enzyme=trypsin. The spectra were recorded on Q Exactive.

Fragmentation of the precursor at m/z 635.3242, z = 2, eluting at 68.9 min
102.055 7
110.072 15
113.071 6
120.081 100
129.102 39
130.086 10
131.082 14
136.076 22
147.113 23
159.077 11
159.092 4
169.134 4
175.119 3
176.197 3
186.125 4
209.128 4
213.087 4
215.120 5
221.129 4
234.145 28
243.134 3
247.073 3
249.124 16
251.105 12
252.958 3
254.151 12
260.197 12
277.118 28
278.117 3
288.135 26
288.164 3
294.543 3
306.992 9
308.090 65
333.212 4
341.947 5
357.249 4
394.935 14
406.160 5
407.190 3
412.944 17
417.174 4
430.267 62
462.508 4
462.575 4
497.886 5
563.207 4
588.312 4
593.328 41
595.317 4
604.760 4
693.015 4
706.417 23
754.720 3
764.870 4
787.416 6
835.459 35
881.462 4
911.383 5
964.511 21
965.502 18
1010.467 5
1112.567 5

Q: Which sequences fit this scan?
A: GTFEEIYPVSK, 0.99

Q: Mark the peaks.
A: 147.113 y1+, 234.145 y2+, 333.212 y3+, 430.267 y4+, 593.328 y5+, 706.417 y6+, 835.459 y7+, 964.511 y8+, 159.077 b2+, 129.102 y1-H2O+, 130.086 y1-NH3+, 288.164 y5-H2O++, 288.135 b3-H2O+, 417.174 b4-H2O+, 131.082 a2+, 221.129 internal TF-CO, 243.134 internal EI, 249.124 internal TF, 277.118 internal FE, 406.160 internal FEE, 102.055 immonium E, 120.081 immonium F, 136.076 immonium Y

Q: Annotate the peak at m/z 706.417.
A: You are looking at y6+ at m/z 706.417, which corresponds to the last 6 residues (IYPVSK), charge 1+.

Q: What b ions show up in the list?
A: b2.

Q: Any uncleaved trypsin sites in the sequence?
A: No site was missed.

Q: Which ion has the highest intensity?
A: The signal at m/z 120.081 corresponds to immonium F, namely the immonium ion of phenylalanine.